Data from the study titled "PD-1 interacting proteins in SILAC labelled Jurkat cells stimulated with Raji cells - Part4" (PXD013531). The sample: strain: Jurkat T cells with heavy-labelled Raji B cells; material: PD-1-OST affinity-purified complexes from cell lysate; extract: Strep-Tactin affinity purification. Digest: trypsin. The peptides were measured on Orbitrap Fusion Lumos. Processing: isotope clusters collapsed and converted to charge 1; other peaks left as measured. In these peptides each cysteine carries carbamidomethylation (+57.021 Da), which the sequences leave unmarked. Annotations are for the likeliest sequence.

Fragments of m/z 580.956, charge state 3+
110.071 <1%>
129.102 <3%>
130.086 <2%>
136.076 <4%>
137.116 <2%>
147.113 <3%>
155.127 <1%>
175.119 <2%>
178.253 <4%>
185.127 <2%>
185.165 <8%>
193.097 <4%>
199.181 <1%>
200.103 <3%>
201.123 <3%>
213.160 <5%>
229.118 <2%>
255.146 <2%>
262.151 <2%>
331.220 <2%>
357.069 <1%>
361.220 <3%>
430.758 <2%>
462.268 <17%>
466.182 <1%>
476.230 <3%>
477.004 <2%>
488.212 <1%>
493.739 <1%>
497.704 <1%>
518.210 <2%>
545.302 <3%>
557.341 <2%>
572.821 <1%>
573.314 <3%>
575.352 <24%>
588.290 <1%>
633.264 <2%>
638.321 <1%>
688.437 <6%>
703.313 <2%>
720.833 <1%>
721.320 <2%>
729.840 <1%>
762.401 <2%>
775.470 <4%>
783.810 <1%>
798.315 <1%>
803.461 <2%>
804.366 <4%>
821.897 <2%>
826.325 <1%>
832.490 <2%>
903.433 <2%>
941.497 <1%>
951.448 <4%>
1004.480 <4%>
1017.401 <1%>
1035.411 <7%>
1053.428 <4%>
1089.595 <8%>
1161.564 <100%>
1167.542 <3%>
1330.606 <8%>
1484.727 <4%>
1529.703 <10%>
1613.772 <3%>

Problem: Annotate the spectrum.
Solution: 110.071 -> imm(H), 175.119 -> y1, 262.151 -> y2, 361.220 -> y3, 462.268 -> y4, 518.210 -> b11-H2O^2, 557.341 -> y5-H2O, 575.352 -> y5, 633.264 -> b6-H2O, 688.437 -> y6, 775.470 -> y7, 832.490 -> y8, 1035.411 -> b11-H2O, 1053.428 -> b11

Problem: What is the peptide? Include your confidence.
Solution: EPHASESNGGSILTVSR - 0.99